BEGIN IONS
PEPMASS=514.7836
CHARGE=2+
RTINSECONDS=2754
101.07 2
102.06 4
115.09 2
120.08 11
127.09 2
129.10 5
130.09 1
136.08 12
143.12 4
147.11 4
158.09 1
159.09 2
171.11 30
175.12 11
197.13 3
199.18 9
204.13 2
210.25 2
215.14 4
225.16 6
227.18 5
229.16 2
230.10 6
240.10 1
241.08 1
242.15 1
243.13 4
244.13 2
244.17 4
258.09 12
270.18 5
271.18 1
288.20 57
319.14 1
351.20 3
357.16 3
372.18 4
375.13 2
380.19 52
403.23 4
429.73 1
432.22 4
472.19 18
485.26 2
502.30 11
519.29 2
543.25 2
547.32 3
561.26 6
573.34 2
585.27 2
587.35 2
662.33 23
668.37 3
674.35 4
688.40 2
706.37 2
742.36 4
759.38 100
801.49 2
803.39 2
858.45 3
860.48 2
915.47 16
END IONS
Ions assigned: 175.12: y1 +R, 288.20: y2 +L, 403.23: y3 +D, 502.30: y4 +V, 662.33: y5 +C(+57.02), 759.38: y6 +P, 380.19: y6^2, 858.45: y7 +V, 429.73: y7^2, 915.47: y8 +G, 171.11: b2 +IG, 270.18: b3 +V, 158.09: y1-NH3, 271.18: y2-NH3, 742.36: y6-NH3, 143.12: a2, 197.13: internal VP, 230.10: internal PC(+57.02)-CO, 258.09: internal PC(+57.02), 357.16: internal VPC(+57.02), 375.13: internal C(+57.02)VD, 472.19: internal PC(+57.02)VD, 585.27: internal PC(+57.02)VDL
Call: IGVPC(+57.02)VDLR, very high
Mods: carbamidomethylation on C5; Formula: C44H77N13O13S; Monoisotopic mass: 1027.5485 Da; Precursor mass error: +4.1 ppm; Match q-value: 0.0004; Measured neutral mass: 1027.553 Da
Probably co-isolated: IEELEQELEQER, charge 3, m/z 515.59; its peaks: 243.13: b2, 372.18: b3, 432.22: y3, 485.26: b4, 561.26: y4, 674.35: y5, 803.39: y6

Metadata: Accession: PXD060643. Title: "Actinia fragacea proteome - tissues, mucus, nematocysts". Sample organism: Actinia fragacea. The proteins had been digested by trypsin. Mass spectrometer Q Exactive HF, fragmentation HCD.